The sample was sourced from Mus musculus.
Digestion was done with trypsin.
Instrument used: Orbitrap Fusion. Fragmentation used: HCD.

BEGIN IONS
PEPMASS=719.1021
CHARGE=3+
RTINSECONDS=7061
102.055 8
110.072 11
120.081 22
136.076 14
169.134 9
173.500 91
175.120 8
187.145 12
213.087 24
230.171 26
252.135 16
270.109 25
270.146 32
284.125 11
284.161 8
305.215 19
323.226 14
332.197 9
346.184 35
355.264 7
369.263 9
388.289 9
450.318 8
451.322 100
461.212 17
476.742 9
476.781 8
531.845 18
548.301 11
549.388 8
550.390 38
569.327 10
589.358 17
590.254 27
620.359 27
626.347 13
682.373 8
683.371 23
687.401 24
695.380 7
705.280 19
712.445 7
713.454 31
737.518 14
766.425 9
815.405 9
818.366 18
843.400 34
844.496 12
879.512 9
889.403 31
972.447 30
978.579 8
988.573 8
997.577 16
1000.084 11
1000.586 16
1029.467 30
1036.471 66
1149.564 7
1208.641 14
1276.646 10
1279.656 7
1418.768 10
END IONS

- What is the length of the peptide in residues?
  A total of 11 residues.

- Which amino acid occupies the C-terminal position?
  K, that is, lysine.

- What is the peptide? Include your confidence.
  (tmtpro)-K(tmtpro)PIN(deam)DVLAEDK(tmtpro) - 0.98

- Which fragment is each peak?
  {"451.32": "y1", "766.43": "y4", "879.51": "y5", "978.58": "y6", "1208.64": "y8", "1418.77": "y10", "737.52": "b1", "369.26": "b1^2", "531.85": "b4^2", "589.36": "b5^2", "102.06": "immonium E", "305.22": "cleaved tag"}

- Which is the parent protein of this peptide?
  Small ribosomal subunit protein mS22 (Mrps22, Q9CXW2), residues 135 to 145.

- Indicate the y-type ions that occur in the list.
  y1, y4, y5, y6, y8 and y10.

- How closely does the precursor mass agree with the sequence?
  The computed m/z is 719.0979; the error is therefore +5.9 ppm.

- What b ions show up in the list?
  b1, b4 and b5.